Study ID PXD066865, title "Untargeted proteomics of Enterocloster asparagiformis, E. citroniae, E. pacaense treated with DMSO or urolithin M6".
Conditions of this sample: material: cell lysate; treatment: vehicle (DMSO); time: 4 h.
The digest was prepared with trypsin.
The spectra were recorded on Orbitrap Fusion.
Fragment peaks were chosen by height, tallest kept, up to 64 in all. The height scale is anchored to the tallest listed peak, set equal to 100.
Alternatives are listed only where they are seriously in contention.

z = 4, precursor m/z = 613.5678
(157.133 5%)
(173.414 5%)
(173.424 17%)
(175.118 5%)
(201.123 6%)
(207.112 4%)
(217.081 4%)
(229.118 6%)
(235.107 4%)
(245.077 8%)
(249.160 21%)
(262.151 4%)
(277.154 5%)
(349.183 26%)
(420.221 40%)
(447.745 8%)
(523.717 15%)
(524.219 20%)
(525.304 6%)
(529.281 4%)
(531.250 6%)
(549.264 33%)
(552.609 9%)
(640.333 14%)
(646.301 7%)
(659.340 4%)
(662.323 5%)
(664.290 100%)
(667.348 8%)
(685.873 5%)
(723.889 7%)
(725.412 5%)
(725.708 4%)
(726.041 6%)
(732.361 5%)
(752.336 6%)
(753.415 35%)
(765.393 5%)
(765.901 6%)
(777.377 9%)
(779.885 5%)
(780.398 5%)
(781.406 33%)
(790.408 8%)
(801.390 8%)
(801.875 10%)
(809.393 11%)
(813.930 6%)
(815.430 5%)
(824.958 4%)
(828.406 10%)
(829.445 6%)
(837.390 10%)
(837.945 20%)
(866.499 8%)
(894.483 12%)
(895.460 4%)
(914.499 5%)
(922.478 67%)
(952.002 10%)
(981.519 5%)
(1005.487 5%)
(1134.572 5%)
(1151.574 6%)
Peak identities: 175.118 y1, 201.123 internal ID-CO, 217.081 internal DE-CO, 229.118 internal ID, 245.077 internal DE, 249.160 a2, 262.151 y2, 277.154 b2, 349.183 y3, 420.221 y4, 525.304 internal PDKAI, 531.250 y5-H2O, 549.264 y5, 640.333 internal PDKAID, 662.323 b5, 664.290 y6, 667.348 b11(2+), 723.889 b12(2+), 725.708 y19(3+), 726.041 y19(3+) M+1, 765.393 y14(2+), 765.901 y14(2+) M+1, 777.377 y7, 781.406 b13(2+), 809.393 b6, 837.945 b14(2+), 894.483 b15(2+), 895.460 y16(2+), 922.478 b7, 952.002 b16(2+), 1005.487 y9, 1134.572 b9
Proposed sequence: YINDRFLPDKAIDLIDEASSR
Estimated confidence: almost certain, 99%
Molecular formula: C108H171N29O36 | Precursor error: -0.8 ppm | Share of listed intensity explained: 66% | Observed mass: 2450.242 Da | Order not fixed by the main ion series: Y1-I2, N3-R5, P8-D9, K10-A11